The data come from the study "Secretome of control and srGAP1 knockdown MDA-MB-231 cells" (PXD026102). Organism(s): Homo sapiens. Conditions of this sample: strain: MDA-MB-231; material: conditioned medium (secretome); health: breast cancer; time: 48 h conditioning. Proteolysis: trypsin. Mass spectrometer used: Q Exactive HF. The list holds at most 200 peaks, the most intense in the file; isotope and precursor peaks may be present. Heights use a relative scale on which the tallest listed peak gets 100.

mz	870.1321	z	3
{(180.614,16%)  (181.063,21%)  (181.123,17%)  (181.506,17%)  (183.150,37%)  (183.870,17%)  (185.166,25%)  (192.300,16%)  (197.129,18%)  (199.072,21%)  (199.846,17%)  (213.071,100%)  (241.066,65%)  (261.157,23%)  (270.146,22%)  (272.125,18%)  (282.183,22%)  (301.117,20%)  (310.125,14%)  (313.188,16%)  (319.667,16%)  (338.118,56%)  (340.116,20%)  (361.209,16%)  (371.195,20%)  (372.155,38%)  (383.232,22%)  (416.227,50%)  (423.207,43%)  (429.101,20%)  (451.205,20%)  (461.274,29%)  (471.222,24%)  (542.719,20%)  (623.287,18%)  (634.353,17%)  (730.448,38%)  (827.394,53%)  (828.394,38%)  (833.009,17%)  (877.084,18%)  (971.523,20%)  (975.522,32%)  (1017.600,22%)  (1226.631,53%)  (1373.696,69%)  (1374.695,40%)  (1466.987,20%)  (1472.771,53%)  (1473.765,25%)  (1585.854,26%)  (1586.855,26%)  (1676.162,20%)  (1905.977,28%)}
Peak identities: {"975.522": "y8", "1226.631": "y10 +HN", "1373.696": "y11 +F", "1472.771": "y12 +V", "1585.854": "y13 +I", "241.066": "b2 +C[+39.9949]P", "338.118": "b3 +P", "451.205": "b4 +L", "623.287": "b6 +AT", "213.071": "a2", "310.125": "a3", "423.207": "a4", "282.183": "internal PLA", "383.232": "internal PLAT", "1374.695": "y11 iso1", "1473.765": "y12 iso1", "1586.855": "y13 iso1"}
Proposed peptide: C[+39.9949]PPLATTSVIIVFHNEAWSTLLR - possible, 40%; or something else - possible, 60%
Measured neutral mass: 2607.374 Da